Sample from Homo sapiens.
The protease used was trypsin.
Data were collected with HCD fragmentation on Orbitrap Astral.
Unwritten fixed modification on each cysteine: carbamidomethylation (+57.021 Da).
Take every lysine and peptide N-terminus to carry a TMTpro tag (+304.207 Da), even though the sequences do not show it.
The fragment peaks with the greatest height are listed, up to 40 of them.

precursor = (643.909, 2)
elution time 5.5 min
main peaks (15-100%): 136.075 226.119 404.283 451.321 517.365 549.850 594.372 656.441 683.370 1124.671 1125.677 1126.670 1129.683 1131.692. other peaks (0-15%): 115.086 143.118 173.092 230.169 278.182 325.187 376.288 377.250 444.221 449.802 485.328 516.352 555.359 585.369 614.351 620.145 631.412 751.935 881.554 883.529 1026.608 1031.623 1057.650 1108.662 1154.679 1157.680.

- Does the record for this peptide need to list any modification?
  None to report.

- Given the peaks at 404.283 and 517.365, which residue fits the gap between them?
  The gap equals 113.082 and corresponds to leucine or isoleucine (L/I), which has a residue mass of 113.084.

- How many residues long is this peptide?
  The peptide has 9 residues.

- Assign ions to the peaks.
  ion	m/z
internal PQV	325.187
a1	376.288
b4-NH3(2+)	377.250
b1	404.283
b2	517.365
b7(2+)	549.850
b8(2+)	585.369
y6	614.351
b3-NH3	656.441
b5-NH3	881.554
y8	883.529

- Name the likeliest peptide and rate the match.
  VLRPQVTAV (confident)

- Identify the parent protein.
  Cytoplasmic dynein 1 heavy chain 1 (DYNC1H1, Q14204), residues 483 to 491.

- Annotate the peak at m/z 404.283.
  The peak at m/z 404.283 belongs to b1, i.e. the first residue (V), charge 1+.

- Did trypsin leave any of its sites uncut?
  No missed sites.